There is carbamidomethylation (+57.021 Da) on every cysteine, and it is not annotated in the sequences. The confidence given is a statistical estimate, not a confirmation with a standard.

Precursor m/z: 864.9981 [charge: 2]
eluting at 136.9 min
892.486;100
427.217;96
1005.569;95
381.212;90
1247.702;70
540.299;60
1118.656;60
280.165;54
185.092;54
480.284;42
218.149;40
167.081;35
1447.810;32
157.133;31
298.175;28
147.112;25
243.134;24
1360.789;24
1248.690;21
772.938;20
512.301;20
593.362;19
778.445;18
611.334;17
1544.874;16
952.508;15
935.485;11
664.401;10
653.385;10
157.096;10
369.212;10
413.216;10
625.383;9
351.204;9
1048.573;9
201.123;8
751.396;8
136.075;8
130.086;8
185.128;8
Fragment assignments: 147.112 y1 +K; 218.149 y2 +A; 381.212 y3 +Y; 480.284 y4 +V; 593.362 y5 +L; 664.401 y6 +A; 778.445 y7 +N; 892.486 y8 +N; 1005.569 y9 +I; 1118.656 y10 +L; 1247.702 y11 +E; 1360.789 y12 +L; 1447.810 y13 +S; 1544.874 y14 +P; 772.938 y14^2; 185.128 b2 +AI; 369.212 b4 +PS; 611.334 b6 +LE; 130.086 y1-17; 201.123 y2-17; 351.204 b4-18; 1048.573 b10-17; 157.133 a2; 157.096 internal PS-28; 167.081 internal PS-18; 185.092 internal PS; 243.134 internal LE; 280.165 internal IPS-18; 298.175 internal IPS; 413.216 internal INNA; 427.217 internal PSLE; 540.299 internal PSLEL; 653.385 internal PSLELI; 136.075 immonium Y
Putative peptide: AIPSLELINNALVYAK (confidence 0.99)
Calculated mass: 1727.9822 Da; Taxon: Chlamydomonas reinhardtii

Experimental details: Biological source: Chlamydomonas reinhardtii. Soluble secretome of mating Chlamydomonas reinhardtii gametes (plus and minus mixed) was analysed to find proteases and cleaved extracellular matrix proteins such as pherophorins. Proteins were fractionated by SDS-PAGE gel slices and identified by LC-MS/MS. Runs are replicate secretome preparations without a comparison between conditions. Proteolytic enzyme: trypsin. Mass spectrometer: Orbitrap Fusion.